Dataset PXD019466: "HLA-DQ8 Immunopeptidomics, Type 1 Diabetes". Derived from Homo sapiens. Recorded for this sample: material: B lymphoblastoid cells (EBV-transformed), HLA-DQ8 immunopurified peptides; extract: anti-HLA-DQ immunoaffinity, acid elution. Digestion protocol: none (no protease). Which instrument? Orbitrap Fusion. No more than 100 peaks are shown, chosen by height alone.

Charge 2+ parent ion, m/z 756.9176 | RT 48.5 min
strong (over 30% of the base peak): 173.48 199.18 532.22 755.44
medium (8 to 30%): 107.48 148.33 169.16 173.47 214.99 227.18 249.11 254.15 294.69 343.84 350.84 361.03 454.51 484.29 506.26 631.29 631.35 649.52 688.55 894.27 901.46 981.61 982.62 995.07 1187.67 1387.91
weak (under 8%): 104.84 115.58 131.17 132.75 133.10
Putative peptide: LIGTLNAAKVPADTE 90%
PTMs: none; Monoisotopic mass: 1511.8195 Da; Matched intensity: 36%; Cleavages seen: 5 of 14; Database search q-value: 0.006; From protein: Triosephosphate isomerase (TPI1, P60174); Protein positions: 25-39; Organism: Homo sapiens; Residues the ladder does not order: G3-N6, A7-K9, P11-D13, T14-E15
Peak assignments:
249.11  y2
532.22  y5
631.29  y6
901.46  y9
227.18  b2
981.61  b10
199.18  a2